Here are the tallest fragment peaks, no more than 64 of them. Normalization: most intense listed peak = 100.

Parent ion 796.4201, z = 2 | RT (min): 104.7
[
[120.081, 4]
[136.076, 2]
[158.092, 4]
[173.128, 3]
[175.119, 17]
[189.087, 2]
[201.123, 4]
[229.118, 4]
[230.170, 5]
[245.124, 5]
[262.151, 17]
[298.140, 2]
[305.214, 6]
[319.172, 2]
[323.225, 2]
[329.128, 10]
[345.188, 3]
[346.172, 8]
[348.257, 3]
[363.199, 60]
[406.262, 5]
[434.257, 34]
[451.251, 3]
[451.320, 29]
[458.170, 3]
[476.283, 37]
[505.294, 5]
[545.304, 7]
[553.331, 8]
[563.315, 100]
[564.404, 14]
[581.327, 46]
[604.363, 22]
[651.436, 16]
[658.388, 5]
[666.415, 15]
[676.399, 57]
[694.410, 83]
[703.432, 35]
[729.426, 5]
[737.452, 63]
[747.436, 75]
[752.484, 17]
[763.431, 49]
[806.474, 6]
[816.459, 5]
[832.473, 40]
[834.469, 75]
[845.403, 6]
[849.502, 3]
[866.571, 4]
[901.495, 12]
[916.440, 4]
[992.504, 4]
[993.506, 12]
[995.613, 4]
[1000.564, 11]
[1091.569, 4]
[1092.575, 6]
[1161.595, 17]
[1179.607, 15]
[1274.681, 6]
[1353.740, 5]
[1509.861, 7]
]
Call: [TMTpro]-EFIC[Trioxidation]ALSITSR
ID confidence: 90%
Other contenders: none
PTMs: a TMTpro tag on the N-terminus and trioxidation on C4; Error: +0.5 ppm; Matched intensity: 55%; Bonds covered: 10 of 10; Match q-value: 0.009; Protein match: Visinin-like protein 1 (Vsnl1, P62762); Protein positions: 84-94; Neutral mass: 1590.826 Da; Order not shown by the fragments: none
Annotated peaks: 175.119 y1, 262.151 y2, 363.199 y3, 476.283 y4, 563.315 y5, 676.399 y6, 747.436 y7, 434.257 b1, 581.327 b2, 694.410 b3, 845.403 b4, 916.440 b5, 158.092 y1-17, 245.124 y2-17, 345.188 y3-18, 346.172 y3-17, 545.304 y5-18, 658.388 y6-18, 729.426 y7-18, 993.506 y9-18, 406.262 a1, 553.331 a2, 666.415 a3, 173.128 int LS-28, 189.087 int TS, 201.123 int LS, 120.081 F immonium, 305.214 whole tag

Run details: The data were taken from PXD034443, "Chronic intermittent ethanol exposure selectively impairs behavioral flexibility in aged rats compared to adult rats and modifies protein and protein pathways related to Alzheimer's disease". The sample comes from Rattus norvegicus. Sample conditions: material: hippocampus; time: young adult (8 weeks old at start); tmt mix: ethanol gavage and water gavage rats; fraction: 4. Proteins were proteolysed with trypsin. For these measurements the instrument was Q Exactive HF.